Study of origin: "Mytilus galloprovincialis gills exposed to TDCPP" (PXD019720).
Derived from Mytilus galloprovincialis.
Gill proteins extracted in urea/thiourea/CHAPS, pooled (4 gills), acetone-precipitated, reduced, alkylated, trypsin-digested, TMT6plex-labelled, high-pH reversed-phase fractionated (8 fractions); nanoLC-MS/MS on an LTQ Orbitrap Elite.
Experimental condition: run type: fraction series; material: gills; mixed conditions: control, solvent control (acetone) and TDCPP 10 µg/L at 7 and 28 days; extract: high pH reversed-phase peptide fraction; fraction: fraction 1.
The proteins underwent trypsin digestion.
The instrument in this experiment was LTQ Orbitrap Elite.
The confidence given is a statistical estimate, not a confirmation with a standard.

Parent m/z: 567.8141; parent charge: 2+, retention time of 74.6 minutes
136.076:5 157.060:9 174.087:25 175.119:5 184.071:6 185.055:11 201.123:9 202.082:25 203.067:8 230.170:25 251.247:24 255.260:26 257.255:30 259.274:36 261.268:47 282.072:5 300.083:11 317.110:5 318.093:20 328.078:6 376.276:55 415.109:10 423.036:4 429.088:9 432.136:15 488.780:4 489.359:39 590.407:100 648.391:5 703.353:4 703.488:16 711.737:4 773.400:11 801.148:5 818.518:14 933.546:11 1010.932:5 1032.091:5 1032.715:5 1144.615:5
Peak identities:
  376.276 y1
  489.359 y2
  590.407 y3
  703.488 y4
  818.518 y5
  933.546 y6
  202.082 b2
  317.110 b3
  432.136 b4
  184.071 b2-H2O
  185.055 b2-NH3
  300.083 b3-NH3
  415.109 b4-NH3
  174.087 a2
  203.067 int SD
  318.093 int SDD
  230.170 tag ion
Candidates, best first:
  NSDDITLK[+229.1629] (99%)
Modified residues: a TMT 6/10/11-plex tag on K8 | Chemical formula: C45[13C]4H84N11[15N]O18 | Precursor mass error: +0.5 ppm | Intensity explained: 59% | Backbone bonds with an ion: 6 of 7 | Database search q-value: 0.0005 | Source protein: Protein TFG (MGAL_10B091861, A0A8B6E2S6)